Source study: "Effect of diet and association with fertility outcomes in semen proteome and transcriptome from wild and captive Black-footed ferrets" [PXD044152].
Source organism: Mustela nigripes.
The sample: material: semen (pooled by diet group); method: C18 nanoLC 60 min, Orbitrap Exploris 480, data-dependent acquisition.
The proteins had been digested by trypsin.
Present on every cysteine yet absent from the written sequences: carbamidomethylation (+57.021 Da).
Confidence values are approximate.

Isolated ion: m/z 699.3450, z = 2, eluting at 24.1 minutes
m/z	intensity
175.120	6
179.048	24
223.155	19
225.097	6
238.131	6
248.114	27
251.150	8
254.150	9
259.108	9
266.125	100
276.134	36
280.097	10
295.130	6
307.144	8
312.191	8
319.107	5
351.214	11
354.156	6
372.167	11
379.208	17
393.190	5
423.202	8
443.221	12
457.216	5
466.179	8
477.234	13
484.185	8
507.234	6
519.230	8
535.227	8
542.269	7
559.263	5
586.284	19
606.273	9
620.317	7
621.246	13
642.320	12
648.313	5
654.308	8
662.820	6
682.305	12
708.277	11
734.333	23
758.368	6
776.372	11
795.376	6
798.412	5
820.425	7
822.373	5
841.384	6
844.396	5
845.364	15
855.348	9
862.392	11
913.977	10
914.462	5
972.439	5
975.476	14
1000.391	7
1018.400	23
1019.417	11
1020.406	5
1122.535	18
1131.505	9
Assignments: 259.11 b2-NH3 | 276.13 b2 | 295.13 y6-NH3++ | 423.20 b3 | 477.23 y5 | 606.27 y6 | 734.33 y8 | 845.36 y9-NH3 | 862.39 y9 | 975.48 y10 | 1122.54 y11
Peptide: FQFIQGAEGTGDK 0.90
Chemical formula: C62H92N16O21; Mass error: +9.4 ppm; Bond coverage: 6 of 12; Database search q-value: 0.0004